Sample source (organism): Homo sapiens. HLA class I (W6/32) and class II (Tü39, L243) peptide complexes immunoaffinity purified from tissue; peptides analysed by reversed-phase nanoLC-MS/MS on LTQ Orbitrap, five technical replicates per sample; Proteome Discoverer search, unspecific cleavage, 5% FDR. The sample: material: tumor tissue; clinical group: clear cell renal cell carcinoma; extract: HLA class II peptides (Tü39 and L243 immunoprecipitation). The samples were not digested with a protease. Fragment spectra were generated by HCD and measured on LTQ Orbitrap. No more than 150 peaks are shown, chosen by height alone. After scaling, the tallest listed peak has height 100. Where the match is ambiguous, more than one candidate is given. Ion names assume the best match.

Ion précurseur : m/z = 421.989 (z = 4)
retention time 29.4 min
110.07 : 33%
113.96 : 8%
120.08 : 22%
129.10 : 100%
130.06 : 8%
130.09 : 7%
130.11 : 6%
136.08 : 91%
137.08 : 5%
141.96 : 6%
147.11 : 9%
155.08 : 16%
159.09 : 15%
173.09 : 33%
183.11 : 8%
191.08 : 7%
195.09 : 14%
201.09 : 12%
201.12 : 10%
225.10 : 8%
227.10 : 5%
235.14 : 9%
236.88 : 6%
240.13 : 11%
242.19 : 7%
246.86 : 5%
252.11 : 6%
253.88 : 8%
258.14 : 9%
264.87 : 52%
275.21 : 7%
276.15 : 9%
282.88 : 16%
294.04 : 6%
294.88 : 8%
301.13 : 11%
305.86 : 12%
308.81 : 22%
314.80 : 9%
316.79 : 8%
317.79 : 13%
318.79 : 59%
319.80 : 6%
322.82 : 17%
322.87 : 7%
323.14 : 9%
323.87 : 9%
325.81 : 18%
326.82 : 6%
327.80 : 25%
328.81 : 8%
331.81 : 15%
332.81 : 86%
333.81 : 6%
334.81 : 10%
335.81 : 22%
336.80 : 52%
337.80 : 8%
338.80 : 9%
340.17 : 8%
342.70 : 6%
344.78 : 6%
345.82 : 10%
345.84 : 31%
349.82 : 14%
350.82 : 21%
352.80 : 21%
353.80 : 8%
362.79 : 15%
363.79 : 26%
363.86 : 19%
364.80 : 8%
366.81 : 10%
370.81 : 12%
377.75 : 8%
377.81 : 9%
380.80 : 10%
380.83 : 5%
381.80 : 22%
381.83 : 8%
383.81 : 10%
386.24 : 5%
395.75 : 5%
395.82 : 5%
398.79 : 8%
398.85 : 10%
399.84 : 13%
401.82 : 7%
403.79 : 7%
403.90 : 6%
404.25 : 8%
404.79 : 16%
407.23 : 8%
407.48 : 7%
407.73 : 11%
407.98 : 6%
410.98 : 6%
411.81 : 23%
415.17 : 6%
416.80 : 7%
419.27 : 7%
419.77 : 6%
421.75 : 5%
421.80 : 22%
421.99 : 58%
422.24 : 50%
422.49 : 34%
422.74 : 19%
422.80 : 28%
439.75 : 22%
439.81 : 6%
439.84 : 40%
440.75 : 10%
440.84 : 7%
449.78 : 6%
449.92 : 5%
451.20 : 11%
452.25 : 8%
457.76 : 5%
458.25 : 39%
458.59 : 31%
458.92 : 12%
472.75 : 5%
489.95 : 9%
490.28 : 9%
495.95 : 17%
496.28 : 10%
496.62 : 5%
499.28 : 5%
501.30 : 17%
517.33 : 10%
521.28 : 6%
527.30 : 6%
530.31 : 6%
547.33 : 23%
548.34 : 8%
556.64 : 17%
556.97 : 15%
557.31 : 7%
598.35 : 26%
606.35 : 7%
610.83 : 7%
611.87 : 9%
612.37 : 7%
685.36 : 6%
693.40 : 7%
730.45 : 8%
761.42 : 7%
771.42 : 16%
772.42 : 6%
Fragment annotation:
y1 +K	147.11
y2 +E	276.15
y3 +K	404.25
y4 +I	517.33
y6 +NV	730.45
y10++	611.87
y11++ +Y	693.40
b2 +AE	201.09
y1-H2O	129.10
y1-NH3	130.09
y2-H2O	258.14
y3-H2O	386.24
a2	173.09
p++++	421.99
immonium H	110.07
immonium Y	136.08
y1-H2O isotope	130.11
immonium Y isotope	137.08
p++++ isotope	422.24
p++++ 2nd isotope	422.49
y10++ isotope	612.37
Putative IDs: {"AEVYHNLKNVIKEK": "secure"}
Mods: none
Elemental formula: C76H125N21O22
Share of listed intensity explained: 23%
Bonds covered: 8 of 13
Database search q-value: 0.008
Protein match: Alpha-enolase (ENO1, P06733)
Species: Homo sapiens
Order not shown by the fragments: A1-E2, H5-K8, N9-V10